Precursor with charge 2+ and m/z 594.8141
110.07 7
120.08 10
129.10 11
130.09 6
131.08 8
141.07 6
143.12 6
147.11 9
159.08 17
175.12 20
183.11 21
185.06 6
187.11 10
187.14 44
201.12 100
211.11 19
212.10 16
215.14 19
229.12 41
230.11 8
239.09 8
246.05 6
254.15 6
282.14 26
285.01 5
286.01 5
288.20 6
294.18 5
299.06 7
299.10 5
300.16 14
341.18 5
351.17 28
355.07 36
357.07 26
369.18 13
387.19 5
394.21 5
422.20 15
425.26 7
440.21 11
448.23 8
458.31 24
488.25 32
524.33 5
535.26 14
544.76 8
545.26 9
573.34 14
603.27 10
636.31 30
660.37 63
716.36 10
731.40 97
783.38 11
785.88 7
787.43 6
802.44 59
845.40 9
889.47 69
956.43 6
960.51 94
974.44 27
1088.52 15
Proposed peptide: EVASAASDGLLR (confident, 99%)
PTMs: none; Monoisotopic mass: 1187.6146 Da; Mass error: -0.8 ppm; Cleavages seen: 9 of 11; From protein: Pleckstrin homology domain-containing family O member 2 (PLEKHO2, Q8TD55); Residues: 161-172; Protein's organism: Homo sapiens; Observed mass: 1187.614 Da; Residues whose order the peaks leave open: E1-V2, G9-L10
Assigned peaks:
110.07 7 ?
120.08 10 ?
129.10 11 ?
130.09 6 ?
131.08 8 int. AS-CO
141.07 6 int. AS-H2O
143.12 6 ?
147.11 9 ?
159.08 17 int. AS
175.12 20 y1
183.11 21 ?
185.06 6 ?
187.11 10 ?
187.14 44 ?
201.12 100 a2
211.11 19 b2-H2O
212.10 16 int. ASA-H2O
215.14 19 ?
229.12 41 b2
230.11 8 int. ASA
239.09 8 ?
246.05 6 ?
254.15 6 ?
282.14 26 b3-H2O
285.01 5 ?
286.01 5 ?
288.20 6 y2
294.18 5 ?
299.06 7 ?
299.10 5 ?
300.16 14 b3
341.18 5 ?
351.17 28 ?
355.07 36 ?
357.07 26 ?
369.18 13 b4-H2O
387.19 5 b4
394.21 5 ?
422.20 15 ?
425.26 7 ?
440.21 11 b5-H2O
448.23 8 ?
458.31 24 y4
488.25 32 ?
524.33 5 ?
535.26 14 ?
544.76 8 ?
545.26 9 ?
573.34 14 y5
603.27 10 ?
636.31 30 ?
660.37 63 y6
716.36 10 ?
731.40 97 y7
783.38 11 ?
785.88 7 ?
787.43 6 ?
802.44 59 y8
845.40 9 ?
889.47 69 y9
956.43 6 ?
960.51 94 y10
974.44 27 ?
1088.52 15 ?

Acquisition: Organism of origin: Homo sapiens. Sample details: material: PBMC-derived macrophages; treatment: IFN-gamma; dose: 10 ng/mL; time: 48 h; medium: RPMI-1640 with 5% human serum and M-CSF. Enzyme used for proteolysis: trypsin. The instrument in this experiment was Orbitrap Exploris 480; ions were fragmented by HCD.